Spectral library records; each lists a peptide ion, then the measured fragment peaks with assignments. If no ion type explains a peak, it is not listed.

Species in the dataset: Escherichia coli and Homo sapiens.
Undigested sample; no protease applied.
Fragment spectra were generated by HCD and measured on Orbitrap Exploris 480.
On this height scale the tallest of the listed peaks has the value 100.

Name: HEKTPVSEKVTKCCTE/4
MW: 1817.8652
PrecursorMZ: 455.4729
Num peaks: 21
110.0714 100 H immonium
130.0500 48 y1-H2O+
148.0606 65 y1+
239.1147 10 a2+
248.6298 19 b4++
249.1040 11 y2+
267.1087 48 b2+
288.1511 9 b5-H2O++
297.1544 12 b5++
346.6908 9 b6++
395.2048 33 b3+
444.2474 11 int. VSEK
496.2546 16 b4+
518.7782 14 b9++
564.2523 14 y10++
568.3128 14 b10++
613.7969 9 y11++
618.8353 9 b11++
662.3177 19 y12++
684.2633 35 y6+
783.3372 13 y7+
Certainty: almost certain

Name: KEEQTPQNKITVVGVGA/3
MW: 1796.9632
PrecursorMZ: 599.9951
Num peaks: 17
129.0662 13 y2-H2O+
147.0766 100 y2+
240.1350 14 b2-H2O+
598.2770 15 b5-H2O+
616.2944 34 b5+
640.3428 11 b11-H2O++
649.3439 17 b11++
689.8742 13 b12-H2O++
698.8791 27 b12++
748.4089 11 b13++
767.9140 13 b14-H2O++
768.4111 16 b14-NH3++
776.9215 25 b14++
817.4581 11 b15-H2O++
826.4449 9 b15++
841.4094 11 b7+
955.4462 11 b8+
Certainty: almost certain